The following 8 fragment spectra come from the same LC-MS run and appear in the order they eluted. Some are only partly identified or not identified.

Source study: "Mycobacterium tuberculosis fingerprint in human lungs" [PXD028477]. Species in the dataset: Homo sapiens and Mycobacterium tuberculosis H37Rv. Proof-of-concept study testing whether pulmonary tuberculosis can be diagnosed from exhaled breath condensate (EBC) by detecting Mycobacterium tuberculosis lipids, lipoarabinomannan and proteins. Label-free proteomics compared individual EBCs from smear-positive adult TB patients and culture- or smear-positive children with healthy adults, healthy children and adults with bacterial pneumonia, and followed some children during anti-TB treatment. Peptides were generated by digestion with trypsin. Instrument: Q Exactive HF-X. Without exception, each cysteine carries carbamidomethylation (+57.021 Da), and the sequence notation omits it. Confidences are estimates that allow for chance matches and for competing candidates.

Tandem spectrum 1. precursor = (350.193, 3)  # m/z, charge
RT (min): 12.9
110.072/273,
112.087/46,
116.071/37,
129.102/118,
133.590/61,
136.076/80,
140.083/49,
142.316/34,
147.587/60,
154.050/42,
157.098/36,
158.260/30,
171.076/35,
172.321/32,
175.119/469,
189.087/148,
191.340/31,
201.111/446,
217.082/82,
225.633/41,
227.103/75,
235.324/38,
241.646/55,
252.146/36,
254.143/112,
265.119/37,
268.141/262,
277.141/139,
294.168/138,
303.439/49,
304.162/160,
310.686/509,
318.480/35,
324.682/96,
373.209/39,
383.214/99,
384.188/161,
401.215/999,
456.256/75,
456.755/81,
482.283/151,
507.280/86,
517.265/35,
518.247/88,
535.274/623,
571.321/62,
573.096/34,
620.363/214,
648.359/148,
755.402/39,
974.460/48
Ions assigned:
ion	m/z
y(1)	175.119
y(2)	304.162
y(3)	401.215
y(3)(2+)	201.111
y(7)	755.402
b(2)	294.168
b(2)(2+)	147.587
b(6)	648.359
b(6)(2+)	324.682
b(7)(2+)	373.209
y(3)-NH3	384.188
b(2)-NH3	277.141
a(6)	620.363
internal PE	227.103
imm H	110.072
imm R-NH3	112.087
Putative peptide: RHLPSGPER, probability 90%

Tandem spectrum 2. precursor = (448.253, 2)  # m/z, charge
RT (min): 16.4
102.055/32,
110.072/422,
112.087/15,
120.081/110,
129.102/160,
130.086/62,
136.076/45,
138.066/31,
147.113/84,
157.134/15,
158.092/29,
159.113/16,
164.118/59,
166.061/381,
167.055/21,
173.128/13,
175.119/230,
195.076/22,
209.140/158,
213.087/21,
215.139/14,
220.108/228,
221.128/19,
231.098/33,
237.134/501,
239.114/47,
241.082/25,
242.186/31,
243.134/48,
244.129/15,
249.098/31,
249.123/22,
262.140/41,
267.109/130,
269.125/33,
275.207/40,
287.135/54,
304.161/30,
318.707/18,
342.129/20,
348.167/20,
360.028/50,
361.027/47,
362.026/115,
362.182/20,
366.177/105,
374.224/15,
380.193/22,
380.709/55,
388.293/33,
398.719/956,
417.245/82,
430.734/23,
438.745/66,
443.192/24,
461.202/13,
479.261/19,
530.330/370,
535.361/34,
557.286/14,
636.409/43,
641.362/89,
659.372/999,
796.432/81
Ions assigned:
ion	m/z
y(1)	175.119
y(2)	304.161
y(3)	417.245
y(4)	530.330
y(5)	659.372
y(6)	796.432
y(6)(2+)	398.719
b(2)	237.134
b(3)	366.177
b(4)	479.261
y(1)-NH3	158.092
y(2)-NH3	287.135
y(5)-H2O	641.362
b(3)-H2O	348.167
a(2)	209.140
internal EL-CO	215.139
internal HE-CO	239.114
internal EL	243.134
internal HE-H2O	249.098
internal HE	267.109
internal HEL-H2O	362.182
internal HEL	380.193
imm E	102.055
imm H	110.072
imm R-NH3	112.087
Putative peptide: VHELIER, probability 99%

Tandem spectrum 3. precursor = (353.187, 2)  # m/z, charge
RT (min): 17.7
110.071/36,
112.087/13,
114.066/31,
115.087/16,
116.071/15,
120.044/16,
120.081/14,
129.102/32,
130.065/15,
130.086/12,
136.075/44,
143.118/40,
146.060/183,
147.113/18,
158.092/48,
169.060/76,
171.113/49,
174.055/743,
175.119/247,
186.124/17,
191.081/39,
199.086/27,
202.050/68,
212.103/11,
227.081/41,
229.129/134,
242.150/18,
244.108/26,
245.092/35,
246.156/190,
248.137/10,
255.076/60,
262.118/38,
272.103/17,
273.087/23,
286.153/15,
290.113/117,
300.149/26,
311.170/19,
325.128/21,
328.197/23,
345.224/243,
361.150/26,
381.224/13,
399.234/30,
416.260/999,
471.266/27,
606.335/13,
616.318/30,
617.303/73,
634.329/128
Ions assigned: no assignments
Putative peptide: no reliable match

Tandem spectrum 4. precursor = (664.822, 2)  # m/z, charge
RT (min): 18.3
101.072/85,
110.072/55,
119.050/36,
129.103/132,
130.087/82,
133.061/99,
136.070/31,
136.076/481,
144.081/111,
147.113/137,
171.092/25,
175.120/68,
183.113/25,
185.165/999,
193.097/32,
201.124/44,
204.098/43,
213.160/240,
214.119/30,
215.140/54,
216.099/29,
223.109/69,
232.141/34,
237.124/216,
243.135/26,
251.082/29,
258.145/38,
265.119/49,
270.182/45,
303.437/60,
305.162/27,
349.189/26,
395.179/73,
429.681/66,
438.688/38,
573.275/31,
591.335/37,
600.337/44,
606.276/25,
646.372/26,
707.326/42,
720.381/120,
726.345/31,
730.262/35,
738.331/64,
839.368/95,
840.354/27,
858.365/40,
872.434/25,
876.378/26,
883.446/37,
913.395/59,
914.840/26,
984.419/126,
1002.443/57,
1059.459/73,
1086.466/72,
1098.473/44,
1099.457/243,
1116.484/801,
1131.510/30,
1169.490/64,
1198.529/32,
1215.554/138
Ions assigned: no assignments
Putative peptide: no confident match

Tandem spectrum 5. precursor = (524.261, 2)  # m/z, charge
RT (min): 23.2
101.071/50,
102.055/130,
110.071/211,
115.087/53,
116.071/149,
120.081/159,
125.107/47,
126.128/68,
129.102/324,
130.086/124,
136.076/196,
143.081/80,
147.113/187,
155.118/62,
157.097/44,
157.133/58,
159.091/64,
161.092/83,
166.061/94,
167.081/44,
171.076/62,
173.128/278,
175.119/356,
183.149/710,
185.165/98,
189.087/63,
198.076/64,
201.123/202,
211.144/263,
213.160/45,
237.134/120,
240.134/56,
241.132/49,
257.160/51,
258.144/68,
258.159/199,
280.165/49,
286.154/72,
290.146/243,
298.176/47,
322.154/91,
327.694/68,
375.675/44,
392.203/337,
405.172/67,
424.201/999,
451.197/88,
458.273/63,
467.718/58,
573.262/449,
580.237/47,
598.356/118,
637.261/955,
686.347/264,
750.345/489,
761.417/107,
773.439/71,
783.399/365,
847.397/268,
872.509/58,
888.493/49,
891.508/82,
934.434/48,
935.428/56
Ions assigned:
ion	m/z
y(1)	175.119
y(2)	322.154
y(3)	451.197
y(4)	580.237
y(5)	637.261
y(6)	750.345
y(6)(2+)	375.675
y(7)	847.397
y(7)(2+)	424.201
y(8)	934.434
y(8)(2+)	467.718
b(2)	201.123
b(3)	298.176
y(5)-CH4SO	573.262
y(6)-CH4SO	686.347
y(7)-CH4SO	783.399
y(7)-CH4SO(2+)	392.203
b(3)-H2O	280.165
a(2)	173.128
imm E	102.055
Putative peptide: LSPLGEEM[+15.9949]R, probability 99%

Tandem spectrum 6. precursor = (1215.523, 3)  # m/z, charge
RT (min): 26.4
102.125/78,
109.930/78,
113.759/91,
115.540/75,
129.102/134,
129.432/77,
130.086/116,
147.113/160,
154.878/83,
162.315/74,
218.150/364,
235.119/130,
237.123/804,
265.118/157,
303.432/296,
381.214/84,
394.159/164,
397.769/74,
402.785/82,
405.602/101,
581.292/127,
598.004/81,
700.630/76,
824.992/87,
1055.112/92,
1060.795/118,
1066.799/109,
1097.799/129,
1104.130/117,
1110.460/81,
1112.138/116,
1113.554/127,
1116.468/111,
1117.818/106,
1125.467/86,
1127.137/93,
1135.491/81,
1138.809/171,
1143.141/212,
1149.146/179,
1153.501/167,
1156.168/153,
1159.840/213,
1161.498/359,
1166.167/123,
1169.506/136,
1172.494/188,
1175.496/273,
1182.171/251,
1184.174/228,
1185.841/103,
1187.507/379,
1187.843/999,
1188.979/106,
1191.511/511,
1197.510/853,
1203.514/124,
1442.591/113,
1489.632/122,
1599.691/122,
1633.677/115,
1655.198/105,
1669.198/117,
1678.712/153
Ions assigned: no assignments
Putative peptide: not identified

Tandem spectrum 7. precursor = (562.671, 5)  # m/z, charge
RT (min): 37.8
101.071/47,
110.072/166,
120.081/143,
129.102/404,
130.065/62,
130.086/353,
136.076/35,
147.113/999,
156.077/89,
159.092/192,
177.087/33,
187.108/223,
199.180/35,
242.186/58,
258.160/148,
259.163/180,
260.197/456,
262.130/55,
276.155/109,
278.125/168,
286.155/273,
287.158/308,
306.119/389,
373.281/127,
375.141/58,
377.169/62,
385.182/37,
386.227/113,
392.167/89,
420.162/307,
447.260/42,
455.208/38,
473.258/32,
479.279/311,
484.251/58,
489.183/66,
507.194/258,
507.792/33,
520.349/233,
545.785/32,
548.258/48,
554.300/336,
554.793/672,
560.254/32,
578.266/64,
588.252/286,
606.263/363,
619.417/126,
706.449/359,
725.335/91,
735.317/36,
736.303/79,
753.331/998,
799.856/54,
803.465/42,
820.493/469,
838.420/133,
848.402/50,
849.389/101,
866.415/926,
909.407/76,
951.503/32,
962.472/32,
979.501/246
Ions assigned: no assignments
Putative peptide: unknown

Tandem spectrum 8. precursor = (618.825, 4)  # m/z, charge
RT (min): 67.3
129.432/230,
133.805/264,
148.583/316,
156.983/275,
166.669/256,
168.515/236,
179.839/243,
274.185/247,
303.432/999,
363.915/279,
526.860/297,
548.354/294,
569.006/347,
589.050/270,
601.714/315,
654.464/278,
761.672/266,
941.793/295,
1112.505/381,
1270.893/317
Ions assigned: no assignments
Putative peptide: no peptide assigned